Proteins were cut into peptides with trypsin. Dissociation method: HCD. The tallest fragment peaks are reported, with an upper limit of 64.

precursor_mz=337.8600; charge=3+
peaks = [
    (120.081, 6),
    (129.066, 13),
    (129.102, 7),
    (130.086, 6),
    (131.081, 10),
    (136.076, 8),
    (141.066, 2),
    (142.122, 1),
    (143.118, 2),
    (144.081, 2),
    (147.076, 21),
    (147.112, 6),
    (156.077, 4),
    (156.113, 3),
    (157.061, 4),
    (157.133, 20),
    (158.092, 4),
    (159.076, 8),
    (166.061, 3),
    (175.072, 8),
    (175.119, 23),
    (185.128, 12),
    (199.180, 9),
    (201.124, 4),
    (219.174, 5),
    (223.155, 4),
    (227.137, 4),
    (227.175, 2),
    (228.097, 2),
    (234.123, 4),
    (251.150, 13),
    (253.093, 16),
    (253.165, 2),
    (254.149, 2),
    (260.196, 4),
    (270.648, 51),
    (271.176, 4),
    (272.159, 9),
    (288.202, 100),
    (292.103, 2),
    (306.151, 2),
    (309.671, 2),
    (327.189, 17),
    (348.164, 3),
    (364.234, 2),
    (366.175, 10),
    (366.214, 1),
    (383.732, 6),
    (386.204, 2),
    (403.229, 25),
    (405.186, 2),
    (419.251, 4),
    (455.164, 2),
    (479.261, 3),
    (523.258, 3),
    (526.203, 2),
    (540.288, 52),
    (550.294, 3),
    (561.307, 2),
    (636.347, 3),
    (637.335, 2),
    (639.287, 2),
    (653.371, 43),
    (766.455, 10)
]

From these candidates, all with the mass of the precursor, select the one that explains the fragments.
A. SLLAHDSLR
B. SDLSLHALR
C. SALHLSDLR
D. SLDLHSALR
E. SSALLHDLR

Selected: E, SSALLHDLR. Per candidate, the matched b and y ions number 4 for A, 2 for B, 5 for C, 3 for D and 11 for E.

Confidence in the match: probable, 90%
Peak annotations: internal-SA-CO (131.081), internal-SA-H2O (141.066), a2 (147.076), b2-H2O (157.061), internal-AL-CO (157.133), y1-NH3 (158.092), internal-SA (159.076), b2 (175.072), y1 (175.119), internal-AL (185.128), internal-LL-CO (199.180), internal-LH-CO (223.155), internal-LL (227.175), b3-H2O (228.097), internal-LH (251.150), internal-HD (253.093), internal-SAL-H2O (254.149), y4 2+ (270.648), y2-NH3 (271.176), internal-SAL (272.159), y2 (288.202), y5 2+ (327.189), internal-LLH (364.234), internal-LHD (366.175), y6 2+ (383.732), y3-NH3 (386.204), y3 (403.229), y7 2+ (419.251), internal-LLHD (479.261), y4-NH3 (523.258), y4 (540.288), y5-NH3 (636.347), y5 (653.371), y6 (766.455)